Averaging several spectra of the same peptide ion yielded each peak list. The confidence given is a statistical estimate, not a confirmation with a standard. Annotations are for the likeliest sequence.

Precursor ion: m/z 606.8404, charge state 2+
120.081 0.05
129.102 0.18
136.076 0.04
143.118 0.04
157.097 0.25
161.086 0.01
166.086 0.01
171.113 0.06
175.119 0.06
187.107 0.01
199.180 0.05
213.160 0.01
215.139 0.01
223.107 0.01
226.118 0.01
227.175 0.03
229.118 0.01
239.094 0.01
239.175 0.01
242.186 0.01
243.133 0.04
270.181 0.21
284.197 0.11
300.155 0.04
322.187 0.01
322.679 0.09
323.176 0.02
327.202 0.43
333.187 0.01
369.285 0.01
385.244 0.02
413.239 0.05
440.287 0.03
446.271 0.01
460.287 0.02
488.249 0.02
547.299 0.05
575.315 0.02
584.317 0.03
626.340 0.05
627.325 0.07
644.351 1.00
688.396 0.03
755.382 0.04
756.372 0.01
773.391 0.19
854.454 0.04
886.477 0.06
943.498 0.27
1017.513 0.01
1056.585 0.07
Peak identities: 120.08: F immonium, 129.10: a1, 143.12: int(LG-CO), 157.10: b1, 171.11: int(LG), 175.12: y1, 215.14: int(LE-CO), 226.12: int(PQ), 242.19: a2, 243.13: int(LE), 270.18: b2, 284.20: int(LGL), 300.16: int(GLE), 322.19: y2, 322.68: y5 2+, 323.18: int(PPQ), 327.20: b3, 413.24: int(LGLE), 440.29: b4, 547.30: y4, 627.33: y5-NH3, 644.35: y5, 755.38: y6-H2O, 756.37: y6-NH3, 773.39: y6, 886.48: y7, 943.50: y8, 1056.59: y9
Rank 1: [Carbamyl]-LLGLEPPQFR, firm
Theoretical neutral mass: 1211.6663 Da
Bonds covered: 8 of 9
Species: Escherichia coli

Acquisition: The sample was sourced from Escherichia coli. The spectra were recorded with HCD fragmentation.